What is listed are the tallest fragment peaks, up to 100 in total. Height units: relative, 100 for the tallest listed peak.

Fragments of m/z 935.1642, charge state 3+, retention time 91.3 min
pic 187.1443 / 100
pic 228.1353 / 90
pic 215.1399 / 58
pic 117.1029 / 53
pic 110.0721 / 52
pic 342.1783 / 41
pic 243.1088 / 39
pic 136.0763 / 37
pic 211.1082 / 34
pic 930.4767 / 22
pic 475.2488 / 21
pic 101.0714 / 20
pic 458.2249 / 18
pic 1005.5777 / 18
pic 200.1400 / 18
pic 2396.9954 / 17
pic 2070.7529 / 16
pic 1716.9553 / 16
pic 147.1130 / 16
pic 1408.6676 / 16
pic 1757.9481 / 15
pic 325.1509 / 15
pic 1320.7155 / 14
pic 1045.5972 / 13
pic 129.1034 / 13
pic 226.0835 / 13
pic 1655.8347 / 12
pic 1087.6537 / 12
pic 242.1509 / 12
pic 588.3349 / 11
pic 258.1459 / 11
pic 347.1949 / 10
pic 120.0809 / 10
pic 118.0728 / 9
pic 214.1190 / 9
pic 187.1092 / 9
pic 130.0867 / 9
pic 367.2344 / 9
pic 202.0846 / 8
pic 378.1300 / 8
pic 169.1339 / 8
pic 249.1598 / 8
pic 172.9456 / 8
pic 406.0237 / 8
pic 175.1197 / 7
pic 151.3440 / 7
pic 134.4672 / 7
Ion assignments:
y(1)	147.1130
y(3)	347.1949
y(4)	475.2488
y(5)	588.3349
y(8)	930.4767
b(2)	228.1353
b(3)	342.1783
y(1)-H2O	129.1034
y(1)-NH3	130.0867
y(2)-H2O	258.1459
y(4)-NH3	458.2249
b(2)-NH3	211.1082
b(3)-NH3	325.1509
a(2)	200.1400
SV internal	187.1092
NV internal	214.1190
IQ internal	242.1509
QN internal	243.1088
Q immonium	101.0714
H immonium	110.0721
F immonium	120.0809
Y immonium	136.0763
Candidates:
1. VQNLADYFHPSVLYLIENVIQAEK, probable
PTMs: none; Mass error: +4.1 ppm; Explained intensity: 53%; Cleavages seen: 7 of 23; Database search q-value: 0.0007; Precursor neutral mass: 2802.471 Da; Order not shown by the fragments: V1-Q2, L4-I16, E17-V19, A22-E23

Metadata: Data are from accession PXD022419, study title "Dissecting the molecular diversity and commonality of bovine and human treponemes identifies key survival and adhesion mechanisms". Experimental condition: material: cell pellet. The digesting enzyme was trypsin. Data were collected on Q Exactive.